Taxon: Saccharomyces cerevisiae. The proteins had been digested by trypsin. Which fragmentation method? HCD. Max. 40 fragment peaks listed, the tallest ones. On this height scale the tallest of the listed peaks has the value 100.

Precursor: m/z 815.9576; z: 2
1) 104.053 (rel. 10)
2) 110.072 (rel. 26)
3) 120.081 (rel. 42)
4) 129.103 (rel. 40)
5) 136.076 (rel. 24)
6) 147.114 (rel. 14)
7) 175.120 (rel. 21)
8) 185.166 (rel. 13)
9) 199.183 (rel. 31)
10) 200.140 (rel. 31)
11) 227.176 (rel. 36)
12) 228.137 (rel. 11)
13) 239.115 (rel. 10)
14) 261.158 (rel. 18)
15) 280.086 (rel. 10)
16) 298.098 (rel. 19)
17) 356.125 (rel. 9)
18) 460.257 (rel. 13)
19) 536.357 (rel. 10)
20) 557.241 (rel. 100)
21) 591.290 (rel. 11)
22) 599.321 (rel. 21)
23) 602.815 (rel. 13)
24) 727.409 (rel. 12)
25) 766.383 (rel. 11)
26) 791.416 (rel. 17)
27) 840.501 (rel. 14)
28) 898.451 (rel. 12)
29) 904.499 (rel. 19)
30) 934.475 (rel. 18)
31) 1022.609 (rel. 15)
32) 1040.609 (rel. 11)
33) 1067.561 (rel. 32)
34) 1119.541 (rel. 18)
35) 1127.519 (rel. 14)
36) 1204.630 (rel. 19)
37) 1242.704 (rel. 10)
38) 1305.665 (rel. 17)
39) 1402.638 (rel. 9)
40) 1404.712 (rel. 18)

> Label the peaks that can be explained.
- M immonium, 104.053
- H immonium, 110.072
- y_1-H2O, 129.103
- Y immonium, 136.076
- y_1, 147.114
- a_2, 199.183
- b_2, 227.176
- int TH, 239.115
- y_2, 261.158
- y_4, 460.257
- y_5, 591.290
- y_10++, 602.815
- b_6, 727.409
- y_7, 791.416
- b_7, 840.501
- y_8, 904.499
- b_9-H2O, 1022.609
- b_9, 1040.609
- y_9, 1067.561
- y_10, 1204.630
- b_11, 1242.704
- y_11, 1305.665
- y_12, 1404.712

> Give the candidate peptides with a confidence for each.
LLVTHYLSLMAQNK (0.99)